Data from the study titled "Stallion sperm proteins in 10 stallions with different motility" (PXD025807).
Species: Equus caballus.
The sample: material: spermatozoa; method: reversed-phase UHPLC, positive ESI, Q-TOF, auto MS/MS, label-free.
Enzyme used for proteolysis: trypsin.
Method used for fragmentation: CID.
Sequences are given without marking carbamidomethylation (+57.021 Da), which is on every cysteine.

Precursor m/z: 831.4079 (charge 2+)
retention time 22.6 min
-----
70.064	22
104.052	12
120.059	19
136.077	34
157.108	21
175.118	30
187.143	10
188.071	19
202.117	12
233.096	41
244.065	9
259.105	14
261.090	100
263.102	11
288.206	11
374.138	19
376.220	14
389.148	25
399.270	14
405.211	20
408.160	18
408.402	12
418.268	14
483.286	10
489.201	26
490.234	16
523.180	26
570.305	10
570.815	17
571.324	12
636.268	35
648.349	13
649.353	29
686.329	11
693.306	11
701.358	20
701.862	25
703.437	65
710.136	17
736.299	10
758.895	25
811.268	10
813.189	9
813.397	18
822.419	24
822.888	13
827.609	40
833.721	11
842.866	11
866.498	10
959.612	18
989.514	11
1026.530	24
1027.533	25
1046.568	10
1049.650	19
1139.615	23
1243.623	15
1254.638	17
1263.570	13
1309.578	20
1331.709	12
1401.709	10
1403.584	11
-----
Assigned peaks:
y1+ 175.118
y6+ 703.437
y7+ 866.498
y8+ 1026.530
y9+ 1139.615
y9++ 570.305
y10+ 1254.638
y11+ 1401.709
y11++ 701.358
b2+ 261.090
b3+ 408.160
b4+ 523.180
b5+ 636.268
y1-H2O+ 157.108
y3-NH3+ 399.270
a2+ 233.096
precursor-NH3++ 822.888
int DIC 389.148
imm M 104.052
imm Y 136.077
y11++ 13C 701.862
y8+ 13C 1027.533
Proposed sequence: MEFDICYTSVLKR
Conf.: 0.90
Other candidates: nothing close
Monoisotopic mass: 1660.7953 Da
Mass error: +3.6 ppm
Bonds covered: 7 of 12
Protein: Phosphoglycerate mutase (PGAM2, A0A9L0TKB5)
Residues: 50-62
Organism: Equus caballus
Neutral mass: 1660.801 Da
Order not shown by the fragments: M1-E2, T8-K12